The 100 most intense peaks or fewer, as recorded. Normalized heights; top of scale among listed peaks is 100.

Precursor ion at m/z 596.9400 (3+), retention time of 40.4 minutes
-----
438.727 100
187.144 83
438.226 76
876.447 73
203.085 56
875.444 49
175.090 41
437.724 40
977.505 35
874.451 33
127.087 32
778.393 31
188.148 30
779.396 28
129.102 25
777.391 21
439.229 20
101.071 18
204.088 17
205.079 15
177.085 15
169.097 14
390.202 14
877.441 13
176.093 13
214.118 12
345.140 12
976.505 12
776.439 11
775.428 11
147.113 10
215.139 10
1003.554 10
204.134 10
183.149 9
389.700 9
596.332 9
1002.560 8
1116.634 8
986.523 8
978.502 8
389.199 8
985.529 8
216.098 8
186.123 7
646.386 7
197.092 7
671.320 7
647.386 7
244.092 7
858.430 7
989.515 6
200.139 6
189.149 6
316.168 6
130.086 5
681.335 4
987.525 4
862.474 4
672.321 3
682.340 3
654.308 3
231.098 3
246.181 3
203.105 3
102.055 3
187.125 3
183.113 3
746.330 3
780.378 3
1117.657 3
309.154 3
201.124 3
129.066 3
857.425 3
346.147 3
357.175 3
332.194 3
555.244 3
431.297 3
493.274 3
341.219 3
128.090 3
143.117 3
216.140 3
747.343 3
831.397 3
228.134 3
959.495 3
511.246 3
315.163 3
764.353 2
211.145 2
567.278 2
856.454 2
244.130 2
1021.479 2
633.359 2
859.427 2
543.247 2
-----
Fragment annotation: 129.10: y1-18, 101.07: a2, 147.11: y1, 216.10: a3, 244.09: b3, 130.09: y1-17, 129.07: b2, 357.18: b4, 511.25: y8^2, 764.35: y5, 1021.48: y8
Ranking:
* GADIM[Oxidation]YTGTVDC[Carbamidomethyl]WRK 90%
Modified residues: oxidation on M5 and carbamidomethylation on C12
Calculated monoisotopic mass: 1787.7971 Da
Cleavages seen: 6 of 14
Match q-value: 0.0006
Stretches of unproven order: G1-A2, M5-T7, G8-V10, D11-R14

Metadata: Species of origin: Homo sapiens. Conditions of this sample: run type: fraction series; material: kidney cortex biopsy, pooled; fraction: gel slice 17. Protease for the digest: trypsin. The experiment used Q Exactive HF as its mass spectrometer.